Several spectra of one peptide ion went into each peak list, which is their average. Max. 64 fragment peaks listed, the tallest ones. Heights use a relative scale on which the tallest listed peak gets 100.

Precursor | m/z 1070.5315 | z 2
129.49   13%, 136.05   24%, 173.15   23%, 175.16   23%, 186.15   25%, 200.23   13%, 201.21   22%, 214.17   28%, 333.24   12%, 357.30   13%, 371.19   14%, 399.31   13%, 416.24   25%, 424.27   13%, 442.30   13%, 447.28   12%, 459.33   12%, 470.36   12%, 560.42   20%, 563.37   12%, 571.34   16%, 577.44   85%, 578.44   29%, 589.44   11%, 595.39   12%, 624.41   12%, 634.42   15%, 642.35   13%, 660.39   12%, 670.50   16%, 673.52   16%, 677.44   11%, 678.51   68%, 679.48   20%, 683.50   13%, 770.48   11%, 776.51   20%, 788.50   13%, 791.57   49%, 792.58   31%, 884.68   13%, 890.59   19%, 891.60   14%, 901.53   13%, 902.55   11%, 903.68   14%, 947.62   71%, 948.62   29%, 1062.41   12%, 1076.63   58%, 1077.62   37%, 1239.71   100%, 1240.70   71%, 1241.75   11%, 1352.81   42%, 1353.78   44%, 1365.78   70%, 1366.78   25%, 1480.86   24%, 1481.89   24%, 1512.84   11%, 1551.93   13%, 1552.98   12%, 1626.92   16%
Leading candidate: SLEDGSAQLYEGVITPFSAR 0.99
Modified residues: none | Molecular formula: C94H146N24O33 | Intensity explained: 68% | Order taken from the database: S1-L2, E3-S6, P16-F17, S18-A19
Annotation:
136.05 Y immonium
173.15 a2+
175.16 y1+
201.21 b2+
333.24 y3+
560.42 y5-NH3+
571.34 b6-H2O+
577.44 y5+
578.44 y5+ 13C
589.44 b6+
642.35 b7-H2O+
660.39 b7+
678.51 y6+
679.48 y6+ 13C
770.48 b8-H2O+
776.51 y14++
788.50 b8+
791.57 y7+
792.58 y7+ 13C
890.59 y8+
891.60 y8+ 13C
901.53 b9+
947.62 y9+
948.62 y9+ 13C
1076.63 y10+
1077.62 y10+ 13C
1239.71 y11+
1240.70 y11+ 13C
1352.81 y12+
1353.78 y12+ 13C
1480.86 y13+
1481.89 y13+ 13C
1551.93 y14+
1552.98 y14+ 13C

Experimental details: The origin of the sample is Zea mays. The fragments were produced by HCD. Fragment tolerance: 0.5 m/z.